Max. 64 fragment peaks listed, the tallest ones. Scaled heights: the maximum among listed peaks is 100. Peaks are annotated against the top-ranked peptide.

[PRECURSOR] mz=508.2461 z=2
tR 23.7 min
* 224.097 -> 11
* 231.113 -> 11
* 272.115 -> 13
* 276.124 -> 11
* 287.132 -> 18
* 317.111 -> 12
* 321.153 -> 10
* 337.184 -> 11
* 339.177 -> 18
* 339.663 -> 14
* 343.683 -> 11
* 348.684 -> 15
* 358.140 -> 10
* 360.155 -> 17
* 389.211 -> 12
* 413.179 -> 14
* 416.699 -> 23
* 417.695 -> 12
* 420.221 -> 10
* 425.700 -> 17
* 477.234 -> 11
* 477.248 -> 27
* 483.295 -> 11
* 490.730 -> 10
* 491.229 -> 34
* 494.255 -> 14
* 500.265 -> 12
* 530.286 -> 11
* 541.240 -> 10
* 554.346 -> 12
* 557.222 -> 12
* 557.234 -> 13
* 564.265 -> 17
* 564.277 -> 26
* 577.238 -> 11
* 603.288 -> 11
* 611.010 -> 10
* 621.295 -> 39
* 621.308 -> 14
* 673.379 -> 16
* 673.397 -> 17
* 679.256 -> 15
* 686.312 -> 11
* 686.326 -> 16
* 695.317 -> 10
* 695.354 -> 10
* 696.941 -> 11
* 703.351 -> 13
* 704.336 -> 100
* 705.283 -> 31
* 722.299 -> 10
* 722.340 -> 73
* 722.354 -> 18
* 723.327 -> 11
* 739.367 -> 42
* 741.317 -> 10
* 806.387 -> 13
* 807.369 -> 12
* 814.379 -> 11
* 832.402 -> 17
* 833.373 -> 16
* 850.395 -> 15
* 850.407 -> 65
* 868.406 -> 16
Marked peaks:
y9	868.406
b4	420.221
b5	477.248
b6	564.277
b7	621.295
b8	722.340
b9	850.407
b9^2	425.700
y8-18	722.299
b7-18	603.288
b8-18	704.336
b9-18	832.402
b9-17	833.373
b9-18^2	416.699
internal GTQ	287.132
Proposed peptide: FKGSGSGTQF
Estimated confidence: 0.99
Mods: none
Monoisotopic mass: 1014.4771 Da
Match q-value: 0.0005

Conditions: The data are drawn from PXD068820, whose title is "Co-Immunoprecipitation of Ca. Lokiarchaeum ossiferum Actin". In terms of species, the sample is from Candidatus Lokiarchaeum ossiferum. Sample conditions: material: formaldehyde-crosslinked cell lysate; treatment: anti-Lokiactin antibody pull-down; extract: immunoprecipitation, on-bead digest. Cleavage enzyme: trypsin. Instrument used: timsTOF HT.